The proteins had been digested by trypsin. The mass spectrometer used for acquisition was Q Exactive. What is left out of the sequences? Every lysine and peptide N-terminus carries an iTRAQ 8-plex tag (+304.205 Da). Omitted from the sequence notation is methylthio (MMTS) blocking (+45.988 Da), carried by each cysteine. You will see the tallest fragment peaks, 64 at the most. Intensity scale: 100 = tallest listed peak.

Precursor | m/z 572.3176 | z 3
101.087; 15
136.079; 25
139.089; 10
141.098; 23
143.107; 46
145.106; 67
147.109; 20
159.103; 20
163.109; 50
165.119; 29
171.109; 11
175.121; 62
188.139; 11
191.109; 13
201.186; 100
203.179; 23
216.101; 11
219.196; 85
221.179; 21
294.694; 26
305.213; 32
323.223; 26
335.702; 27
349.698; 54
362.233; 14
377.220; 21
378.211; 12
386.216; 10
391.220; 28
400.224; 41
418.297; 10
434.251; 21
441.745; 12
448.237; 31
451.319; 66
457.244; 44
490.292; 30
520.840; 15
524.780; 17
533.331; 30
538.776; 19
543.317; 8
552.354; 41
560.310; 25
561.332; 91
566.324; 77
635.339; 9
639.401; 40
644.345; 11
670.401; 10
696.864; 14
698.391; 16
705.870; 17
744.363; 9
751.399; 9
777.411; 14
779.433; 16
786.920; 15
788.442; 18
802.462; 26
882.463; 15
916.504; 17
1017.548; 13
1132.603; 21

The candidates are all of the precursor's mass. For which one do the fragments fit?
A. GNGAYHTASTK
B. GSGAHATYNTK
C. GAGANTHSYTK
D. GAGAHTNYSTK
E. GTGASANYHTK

It's D: GAGAHTNYSTK. b and y ions that find a matching peak: 4 for A, 2 for B, 6 for C, 13 for D and 2 for E.

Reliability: almost certain, 99%
Fragment matches: 305.213 = tag ion, 349.698 = b(5)^2, 362.233 = b(1), 391.220 = b(6)-18^2, 400.224 = b(6)^2, 448.237 = b(7)-18^2, 451.319 = y(1), 457.244 = b(7)^2, 490.292 = b(3), 538.776 = b(8)^2, 543.317 = b(4)-18, 561.332 = b(4), 639.401 = y(3), 698.391 = b(5), 802.462 = y(4), 916.504 = y(5), 1017.548 = y(6)